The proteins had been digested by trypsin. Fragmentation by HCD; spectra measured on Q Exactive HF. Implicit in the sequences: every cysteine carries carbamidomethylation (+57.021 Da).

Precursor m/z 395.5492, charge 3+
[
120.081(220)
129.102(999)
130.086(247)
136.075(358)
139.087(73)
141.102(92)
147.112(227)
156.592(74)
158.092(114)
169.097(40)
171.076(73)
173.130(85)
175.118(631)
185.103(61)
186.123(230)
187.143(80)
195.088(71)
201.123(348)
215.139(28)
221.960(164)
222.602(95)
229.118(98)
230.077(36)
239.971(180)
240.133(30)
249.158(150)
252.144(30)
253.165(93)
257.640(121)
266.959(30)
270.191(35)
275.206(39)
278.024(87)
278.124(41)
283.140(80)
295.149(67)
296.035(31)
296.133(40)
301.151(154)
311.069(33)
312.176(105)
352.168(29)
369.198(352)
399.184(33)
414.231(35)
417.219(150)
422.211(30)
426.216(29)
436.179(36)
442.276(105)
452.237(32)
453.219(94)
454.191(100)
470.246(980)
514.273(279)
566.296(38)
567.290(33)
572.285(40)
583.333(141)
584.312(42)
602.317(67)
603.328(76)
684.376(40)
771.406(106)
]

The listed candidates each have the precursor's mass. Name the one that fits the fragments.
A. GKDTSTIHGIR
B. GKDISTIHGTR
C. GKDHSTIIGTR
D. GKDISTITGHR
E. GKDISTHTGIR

GKDISTITGHR, option D. How many b and y ions does each candidate match? 3 for A, 9 for B, 3 for C, 13 for D and 8 for E.

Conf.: firm, 99%
Peaks accounted for: 156.592 is y2++ | 158.092 is y1-NH3 | 169.097 is b2-NH3 | 173.130 is IS-CO internal | 175.118 is y1 | 185.103 is y3++ | 186.123 is b2 | 187.143 is TI-CO internal | 195.088 is GH internal | 201.123 is IS internal | 215.139 is TI internal | 229.118 is DI internal | 278.124 is TGH-H2O internal | 283.140 is b3-H2O | 295.149 is y2-NH3 | 296.133 is TGH internal | 301.151 is b3 | 312.176 is y2 | 352.168 is y3-NH3 | 369.198 is y3 | 414.231 is b4 | 452.237 is y4-H2O | 453.219 is y4-NH3 | 470.246 is y4 | 566.296 is y5-NH3 | 583.333 is y5 | 584.312 is b6-H2O | 602.317 is b6 | 684.376 is y6 | 771.406 is y7